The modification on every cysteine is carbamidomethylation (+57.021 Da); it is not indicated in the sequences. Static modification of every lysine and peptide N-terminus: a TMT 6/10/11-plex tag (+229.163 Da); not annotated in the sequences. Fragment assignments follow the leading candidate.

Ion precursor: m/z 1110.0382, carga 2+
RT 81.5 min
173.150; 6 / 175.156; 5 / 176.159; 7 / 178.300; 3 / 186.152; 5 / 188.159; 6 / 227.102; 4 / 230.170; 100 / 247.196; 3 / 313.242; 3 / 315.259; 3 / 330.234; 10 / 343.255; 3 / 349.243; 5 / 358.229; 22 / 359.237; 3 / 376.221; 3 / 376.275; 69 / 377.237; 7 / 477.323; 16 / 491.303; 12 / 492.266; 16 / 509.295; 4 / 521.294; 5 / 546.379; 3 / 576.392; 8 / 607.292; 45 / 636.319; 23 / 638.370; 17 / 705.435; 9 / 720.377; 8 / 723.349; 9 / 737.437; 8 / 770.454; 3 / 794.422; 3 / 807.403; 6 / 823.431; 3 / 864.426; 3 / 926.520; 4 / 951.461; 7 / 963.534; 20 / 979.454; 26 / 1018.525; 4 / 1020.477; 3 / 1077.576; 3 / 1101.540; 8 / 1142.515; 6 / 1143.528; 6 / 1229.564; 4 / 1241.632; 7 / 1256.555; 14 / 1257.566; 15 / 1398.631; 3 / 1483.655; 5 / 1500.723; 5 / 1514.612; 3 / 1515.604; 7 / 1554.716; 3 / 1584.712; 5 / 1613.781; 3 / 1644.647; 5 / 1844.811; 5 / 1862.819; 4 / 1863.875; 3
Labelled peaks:
376.275	y(1)
491.303	y(2)
638.370	y(3)
737.437	y(4)
963.534	y(6)
1077.576	y(7)
377.237	b(1)
492.266	b(2)
607.292	b(3)
720.377	b(4)
807.403	b(5)
864.426	b(6)
979.454	b(7)
1142.515	b(8)
1256.555	b(9)
349.243	a(1)
951.461	a(7)
1101.540	p-NH3++
227.102	internal-PE
230.170	tag ion
1143.528	b(8) isotope
1257.566	b(9) isotope
Call: FDDLSGDYNPEVFDK
Confidence: probable
Close rivals: none
Modifications: only the fixed ones; Elemental formula: C95[13C]8H149N19[15N]2O33; Calculated monoisotopic mass: 2218.0836 Da; Precursor mass error: -9.8 ppm; Bonds covered: 13 of 14; Species: Mus musculus; Measured neutral mass: 2218.062 Da

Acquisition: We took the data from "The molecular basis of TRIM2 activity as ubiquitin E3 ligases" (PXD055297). Species in the dataset: Homo sapiens and Mus musculus. Lysis, reduction/alkylation, SP3 trypsin digestion, TMT isobaric labelling, pooling, offline high pH reversed-phase fractionation; nanoLC C18 with DDA on Orbitrap Fusion Lumos, positive mode. Sample details: method: TMT isobaric labelling, high pH reversed-phase fractionation, nanoLC-MS/MS DDA; fraction: fraction 10. Protein cleavage by trypsin. Frag. method: HCD.